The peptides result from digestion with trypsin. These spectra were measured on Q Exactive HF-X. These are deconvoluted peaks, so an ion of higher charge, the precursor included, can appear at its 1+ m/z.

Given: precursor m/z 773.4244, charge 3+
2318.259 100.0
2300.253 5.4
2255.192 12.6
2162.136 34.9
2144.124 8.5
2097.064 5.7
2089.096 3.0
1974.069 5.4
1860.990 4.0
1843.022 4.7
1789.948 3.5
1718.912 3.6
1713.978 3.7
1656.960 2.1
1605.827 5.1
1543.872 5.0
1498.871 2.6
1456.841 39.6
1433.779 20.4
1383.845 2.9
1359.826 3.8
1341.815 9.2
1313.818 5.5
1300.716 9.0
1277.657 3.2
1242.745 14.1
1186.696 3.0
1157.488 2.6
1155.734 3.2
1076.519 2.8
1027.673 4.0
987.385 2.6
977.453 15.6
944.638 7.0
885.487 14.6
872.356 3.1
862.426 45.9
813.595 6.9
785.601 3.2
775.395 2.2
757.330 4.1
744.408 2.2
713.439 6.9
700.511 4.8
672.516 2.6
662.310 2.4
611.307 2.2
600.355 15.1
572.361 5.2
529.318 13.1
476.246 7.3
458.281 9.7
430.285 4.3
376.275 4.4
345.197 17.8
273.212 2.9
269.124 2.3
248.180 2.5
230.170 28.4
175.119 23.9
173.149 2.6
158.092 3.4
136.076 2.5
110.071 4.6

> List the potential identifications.
[TMT6plex]-DLAALGDK[TMT6plex]VN[Deamidated]SLGETAER
Est. probability: 99%

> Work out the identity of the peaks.
175.119,y1
476.246,y4
662.310,y6
775.395,y7
862.426,y8
977.453,y9
1076.519,y10
1433.779,y11
1605.827,y13
1718.912,y14
1789.948,y15
1860.990,y16
1974.069,y17
345.197,b1
458.281,b2
529.318,b3
600.355,b4
713.439,b5
885.487,b7
1242.745,b8
1341.815,b9
1456.841,b10
1543.872,b11
1656.960,b12
1713.978,b13
1843.022,b14
158.092,y1-17
430.285,a2
572.361,a4
1313.818,a9
2318.259,p
230.170,whole tag

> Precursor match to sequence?
The calculated m/z is 773.4250, so the error is -0.7 ppm.

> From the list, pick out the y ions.
y1, y4, y6, y7, y8, y9, y10, y11, y13, y14, y15, y16 and y17.

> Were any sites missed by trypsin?
1 in total, after K8.

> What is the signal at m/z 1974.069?
The ion y17 accounts for m/z 1974.069: the last 17 residues (LAALGDKVNSLGETAER), charge 1+.